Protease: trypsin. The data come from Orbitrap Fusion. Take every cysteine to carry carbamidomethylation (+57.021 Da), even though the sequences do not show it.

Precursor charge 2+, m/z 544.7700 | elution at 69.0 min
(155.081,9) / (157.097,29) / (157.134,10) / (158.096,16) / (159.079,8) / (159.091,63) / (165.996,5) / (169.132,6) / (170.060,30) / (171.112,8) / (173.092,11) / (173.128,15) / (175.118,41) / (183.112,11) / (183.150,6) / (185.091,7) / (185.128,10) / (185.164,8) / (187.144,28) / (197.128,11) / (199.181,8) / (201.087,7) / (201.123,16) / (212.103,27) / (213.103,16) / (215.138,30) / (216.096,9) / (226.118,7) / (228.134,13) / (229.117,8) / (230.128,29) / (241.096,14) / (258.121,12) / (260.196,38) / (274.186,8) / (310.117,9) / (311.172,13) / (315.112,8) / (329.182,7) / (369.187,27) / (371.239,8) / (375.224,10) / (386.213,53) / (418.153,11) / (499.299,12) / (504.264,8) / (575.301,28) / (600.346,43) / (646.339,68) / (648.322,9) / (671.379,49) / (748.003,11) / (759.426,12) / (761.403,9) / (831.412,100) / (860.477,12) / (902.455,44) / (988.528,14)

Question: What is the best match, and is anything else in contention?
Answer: WACATIPNR
Probability correct: 99%

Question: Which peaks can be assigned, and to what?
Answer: 831.412 y7; 159.091 W immonium; 386.213 y3; 671.379 y6; 902.455 y8; 600.346 y5; 175.118 y1; 215.138 int. TI; 230.128 a2; 187.144 int. TI-CO; 212.103 int. PN; 369.187 y3-NH3; 258.121 b2; 499.299 y4; 197.128 int. TI-H2O; 173.092 int. AT; 418.153 b3; 155.081 int. AT-H2O

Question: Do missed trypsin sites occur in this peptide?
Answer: No, none.

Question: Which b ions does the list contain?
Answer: b2 and b3.

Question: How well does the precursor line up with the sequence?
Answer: theoretical_mz=544.7689; error=+2.0 ppm.